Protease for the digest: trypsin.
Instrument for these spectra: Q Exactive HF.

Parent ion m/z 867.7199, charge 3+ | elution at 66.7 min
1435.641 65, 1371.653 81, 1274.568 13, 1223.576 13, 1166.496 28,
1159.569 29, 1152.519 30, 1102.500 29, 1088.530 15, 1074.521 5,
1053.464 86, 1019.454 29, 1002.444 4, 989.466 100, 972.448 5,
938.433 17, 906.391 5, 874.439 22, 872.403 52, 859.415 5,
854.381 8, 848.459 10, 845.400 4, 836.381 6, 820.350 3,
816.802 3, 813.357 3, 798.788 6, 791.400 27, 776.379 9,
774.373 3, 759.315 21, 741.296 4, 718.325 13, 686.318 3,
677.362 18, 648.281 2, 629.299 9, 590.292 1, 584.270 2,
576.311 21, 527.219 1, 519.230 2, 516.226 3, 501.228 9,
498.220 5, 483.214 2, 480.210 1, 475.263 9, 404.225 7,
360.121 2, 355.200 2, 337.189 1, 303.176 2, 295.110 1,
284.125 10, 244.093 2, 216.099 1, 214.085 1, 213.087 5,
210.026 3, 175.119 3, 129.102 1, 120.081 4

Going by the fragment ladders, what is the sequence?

The precursor is at m/z 867.7199, its charge is 3+, and its neutral mass is 2600.138 Da.

Series: y; read from: C-terminus; start: water plus a proton (19.018):
y1 175.119: +156.101 = R
y2 303.176: +128.057 = Q
y3 404.225: +101.049 = T
y4 475.263: +71.038 = A
y5 576.311: +101.048 = T
y6 677.362: +101.051 = T
y7 791.400: +114.038 = N
y8 938.433: +147.033 = M(+15.99)
y9 1053.464: +115.031 = D
y10 1152.519: +99.055 = V
y11 1223.576: +71.057 = A
y13 1435.641: +212.065 = a gap that could be D + P
From the last y ion up to MH+: 1165.50 = an unresolved gap

The b series is read from the N-terminus and starts from a proton (1.007):
b2 244.093: +243.086 = a gap that could be D + Q, or E + N, or G + W
b4 501.228: +257.135 = a gap that could be A + W, or E + K, or R + T
b6 759.315: +258.087 = tentatively E + E
b7 872.403: +113.088 = L/I
b8 1019.454: +147.051 = F
b9 1166.496: +147.042 = M(+15.99)

Partial sequence: <243.086><257.135><258.087>LFM(ox)<212.065>AVDM(ox)NTTATQR. Leu and Ile weigh the same, so both are written L.

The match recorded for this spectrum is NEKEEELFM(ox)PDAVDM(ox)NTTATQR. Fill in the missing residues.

The gap of 243.086 is NE, calculated 243.086.
The gap of 257.135 is KE, calculated 257.138.
The gap of 258.087 is EE, calculated 258.085.
The gap of 212.065 is PD, calculated 212.080.
Its calculated mass is 2600.137 Da, and the precursor gives 2600.138.

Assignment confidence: very strong
Annotated peaks: 989.466 is y9-CH4SO+, 1053.464 is y9+, 1371.653 is y13-CH4SO+, 1435.641 is y13+, 872.403 is b7+, 1152.519 is y10+, 1159.569 is y11-CH4SO+, 1019.454 is b8+, 1102.500 is b9-CH4SO+, 1166.496 is b9+, 791.400 is y7+, 874.439 is y8-CH4SO+, 759.315 is b6+, 576.311 is y5+, 677.362 is y6+, 938.433 is y8+, 1088.530 is y10-CH4SO+, 718.325 is y13++, 1223.576 is y11+, 284.125 is internal PDA, 475.263 is y4+, 501.228 is b4+, 854.381 is b7-H2O+, 404.225 is y3+, 213.087 is internal PD, 498.220 is internal PDAVD, 1002.444 is b8-NH3+, 120.081 is Imm-F, 741.296 is b6-H2O+, 774.373 is y7-NH3+, 175.119 is y1+, 516.226 is internal EKEE, 483.214 is b4-H2O+, 360.121 is internal M(ox)PD, 244.093 is b2+, 303.176 is y2+, 216.099 is a2+, 295.110 is internal FM(ox)